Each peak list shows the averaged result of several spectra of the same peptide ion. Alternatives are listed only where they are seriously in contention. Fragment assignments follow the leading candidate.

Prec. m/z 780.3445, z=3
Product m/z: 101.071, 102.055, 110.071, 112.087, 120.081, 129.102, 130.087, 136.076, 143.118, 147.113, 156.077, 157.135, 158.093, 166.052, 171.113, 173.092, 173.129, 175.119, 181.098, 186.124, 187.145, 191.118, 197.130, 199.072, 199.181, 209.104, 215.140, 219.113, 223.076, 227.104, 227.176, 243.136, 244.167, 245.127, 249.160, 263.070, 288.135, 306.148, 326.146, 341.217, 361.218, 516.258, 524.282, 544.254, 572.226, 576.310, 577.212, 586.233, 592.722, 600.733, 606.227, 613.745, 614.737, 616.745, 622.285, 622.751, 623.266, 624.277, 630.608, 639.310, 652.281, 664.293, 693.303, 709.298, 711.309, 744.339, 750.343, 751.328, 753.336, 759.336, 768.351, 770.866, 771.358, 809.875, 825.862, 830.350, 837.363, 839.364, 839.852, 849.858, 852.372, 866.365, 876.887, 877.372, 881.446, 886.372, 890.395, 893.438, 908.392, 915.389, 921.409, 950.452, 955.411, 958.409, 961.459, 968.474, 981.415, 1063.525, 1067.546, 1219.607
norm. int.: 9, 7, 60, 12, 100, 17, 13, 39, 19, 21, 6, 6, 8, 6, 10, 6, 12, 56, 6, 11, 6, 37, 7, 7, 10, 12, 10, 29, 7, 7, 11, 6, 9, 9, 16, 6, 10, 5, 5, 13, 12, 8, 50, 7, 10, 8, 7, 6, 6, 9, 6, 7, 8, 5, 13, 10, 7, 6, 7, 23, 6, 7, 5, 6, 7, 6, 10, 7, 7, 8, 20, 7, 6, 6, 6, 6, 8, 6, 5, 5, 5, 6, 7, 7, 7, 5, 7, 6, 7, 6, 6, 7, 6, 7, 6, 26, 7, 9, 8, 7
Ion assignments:
- y1, 175.119
- y3, 361.218
- y4, 524.282
- y5, 639.310
- y6, 768.351
- y7, 881.446
- y8, 968.474
- y9, 1067.546
- y14++, 771.358
- b2, 219.113
- b3, 306.148
- b5, 544.254
- b11++, 586.233
- b17++, 908.392
- y1-NH3, 158.093
- y2-NH3, 245.127
- y5-NH3, 622.285
- y6-H2O, 750.343
- y6-NH3, 751.328
- y8-H2O, 950.452
- y15-NH3++, 839.364
- y17-NH3++, 958.409
- b3-H2O, 288.135
- b11-H2O++, 577.212
- b18-NH3++, 981.415
- a2, 191.118
- a5, 516.258
- internal LE-CO, 215.140
- internal LE, 243.136
- internal STH, 326.146
- Q immonium, 101.071
- E immonium, 102.055
- H immonium, 110.071
- R-NH3 immonium, 112.087
- F immonium, 120.081
- Y immonium, 136.076
Likeliest peptide: FASTHTDSSAQTVSLEDYVSR and a potassium ion in place of a proton (+37.956 Da), position not fixed by the fragments (0.99)

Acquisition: The sample derives from Escherichia coli. Fragmented using HCD.